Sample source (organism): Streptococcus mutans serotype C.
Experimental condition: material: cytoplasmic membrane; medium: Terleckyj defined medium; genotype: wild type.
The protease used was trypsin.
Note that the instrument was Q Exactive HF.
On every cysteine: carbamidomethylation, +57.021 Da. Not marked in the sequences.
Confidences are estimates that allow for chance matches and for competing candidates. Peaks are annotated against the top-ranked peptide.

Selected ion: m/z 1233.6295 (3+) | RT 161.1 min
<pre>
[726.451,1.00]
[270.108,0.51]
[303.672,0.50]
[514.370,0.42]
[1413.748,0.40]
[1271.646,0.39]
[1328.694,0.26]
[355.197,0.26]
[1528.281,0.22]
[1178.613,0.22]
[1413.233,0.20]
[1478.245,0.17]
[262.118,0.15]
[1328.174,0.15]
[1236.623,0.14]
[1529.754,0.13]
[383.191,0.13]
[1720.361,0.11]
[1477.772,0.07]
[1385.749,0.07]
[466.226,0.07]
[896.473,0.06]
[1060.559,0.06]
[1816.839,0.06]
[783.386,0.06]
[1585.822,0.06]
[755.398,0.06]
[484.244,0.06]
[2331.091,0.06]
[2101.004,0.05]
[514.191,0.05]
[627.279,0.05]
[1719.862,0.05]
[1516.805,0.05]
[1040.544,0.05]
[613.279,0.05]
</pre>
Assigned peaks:
| m/z | ion |
|---|---|
| 514.370 | y4 |
| 726.451 | y6 |
| 1040.544 | y17++ |
| 1178.613 | y19++ |
| 1271.646 | y21++ |
| 1328.174 | y22++ |
| 1413.233 | y24++ |
| 1477.772 | y25++ |
| 1528.281 | y26++ |
| 262.118 | b2 |
| 1516.805 | y12-NH3 |
| 514.191 | b5-NH3 |
| 627.279 | b6-NH3 |
| 270.108 | int PGD |
| 383.191 | int PGDI |
| 613.279 | int PGDITE |
Peptide call: FNPGDITEGLIADYLMTSNLPYLYRDPDLIIR (probable)
Formula: C169H260N40O51S; Monoisotopic mass: 3697.8702 Da; Mass error: -0.9 ppm; Intensity explained: 58%; Taxon: Streptococcus mutans; Order not fixed by the main ion series: F1-N2, P3-I6, G9-L10, A12-D13, Y14-L15, M16-D26, P27-D28, L29-R32